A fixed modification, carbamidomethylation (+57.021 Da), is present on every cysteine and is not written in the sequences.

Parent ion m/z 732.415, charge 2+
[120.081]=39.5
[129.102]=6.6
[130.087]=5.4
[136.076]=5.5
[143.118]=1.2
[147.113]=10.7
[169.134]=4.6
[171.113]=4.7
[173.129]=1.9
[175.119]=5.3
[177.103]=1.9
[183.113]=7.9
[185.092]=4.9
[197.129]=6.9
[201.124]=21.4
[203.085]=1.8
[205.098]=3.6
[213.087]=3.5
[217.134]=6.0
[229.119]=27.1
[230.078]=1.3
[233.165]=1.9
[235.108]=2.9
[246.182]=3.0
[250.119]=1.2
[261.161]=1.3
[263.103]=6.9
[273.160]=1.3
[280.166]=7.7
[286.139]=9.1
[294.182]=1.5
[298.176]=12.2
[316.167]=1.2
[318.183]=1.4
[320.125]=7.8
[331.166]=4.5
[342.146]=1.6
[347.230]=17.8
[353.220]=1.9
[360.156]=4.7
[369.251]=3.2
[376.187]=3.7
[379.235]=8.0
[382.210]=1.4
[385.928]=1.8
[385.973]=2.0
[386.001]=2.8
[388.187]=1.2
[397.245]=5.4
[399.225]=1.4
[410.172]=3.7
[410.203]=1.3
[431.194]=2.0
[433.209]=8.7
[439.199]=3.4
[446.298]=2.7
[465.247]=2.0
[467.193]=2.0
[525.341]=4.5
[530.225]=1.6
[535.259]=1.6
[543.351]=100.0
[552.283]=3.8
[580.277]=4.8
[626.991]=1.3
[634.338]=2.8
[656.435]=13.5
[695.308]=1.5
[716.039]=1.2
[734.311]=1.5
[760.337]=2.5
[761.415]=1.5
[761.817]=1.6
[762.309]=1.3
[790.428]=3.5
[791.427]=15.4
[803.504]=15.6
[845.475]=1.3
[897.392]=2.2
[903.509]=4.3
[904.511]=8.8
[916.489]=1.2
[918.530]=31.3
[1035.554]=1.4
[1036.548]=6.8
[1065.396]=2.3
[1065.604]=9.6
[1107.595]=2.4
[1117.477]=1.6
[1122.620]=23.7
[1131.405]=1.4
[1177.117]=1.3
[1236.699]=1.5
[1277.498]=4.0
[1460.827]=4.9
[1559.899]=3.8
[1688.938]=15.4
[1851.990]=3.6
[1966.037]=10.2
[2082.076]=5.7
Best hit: LDLGFDFIPVTVK 0.99
Modifications: none | Elemental formula: C71H110N14O19 | Calculated monoisotopic mass: 1462.8072 Da | Intensity explained: 67% | Protein: GTPase Der (der, A0A0B7GW83) | Observed mass: 1462.815 Da | Residues the ladder does not order: L1-D2
Annotation: {"imm(F)": 120.08, "y1-H2O": 129.10, "y1-NH3": 130.09, "internal-LG-CO": 143.12, "y1": 147.11, "internal-PV-CO": 169.13, "internal-LG": 171.11, "internal-GF-CO": 177.10, "internal-PV": 197.13, "a2": 201.12, "internal-GF": 205.10, "b2": 229.12, "internal-FI-CO": 233.17, "internal-FD-CO": 235.11, "y2": 246.18, "internal-FI": 261.16, "internal-FD": 263.10, "internal-PVT-H2O": 280.17, "internal-DLG": 286.14, "internal-PVT": 298.18, "internal-LGF": 318.18, "internal-GFD": 320.13, "y3": 347.23, "internal-DFI": 376.19, "internal-PVTV": 397.25, "b4": 399.23, "internal-FDF": 410.17, "internal-DLGF": 433.21, "y4": 446.30, "internal-GFDF": 467.19, "y5-H2O": 525.34, "y5": 543.35, "y6": 656.44, "y7": 803.50, "y8": 918.53, "y9": 1065.60, "y10": 1122.62}
Probably co-isolated: DPFAMLPFCGYHMGDYFK (3+, m/z 732.65): b2 213.09, y2 294.18, b3 360.16, b4 431.19, y6 760.34, y7 897.39, y9 1117.48

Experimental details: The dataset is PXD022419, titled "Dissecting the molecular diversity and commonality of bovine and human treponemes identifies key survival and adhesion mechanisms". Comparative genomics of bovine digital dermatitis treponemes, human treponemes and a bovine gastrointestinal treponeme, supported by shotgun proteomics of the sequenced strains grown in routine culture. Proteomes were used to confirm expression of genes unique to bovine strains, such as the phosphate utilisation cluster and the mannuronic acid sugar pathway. Experimental condition: organism: Treponema phagedenis; material: cell pellet. Enzyme used for proteolysis: trypsin. MS/MS acquired on Q Exactive.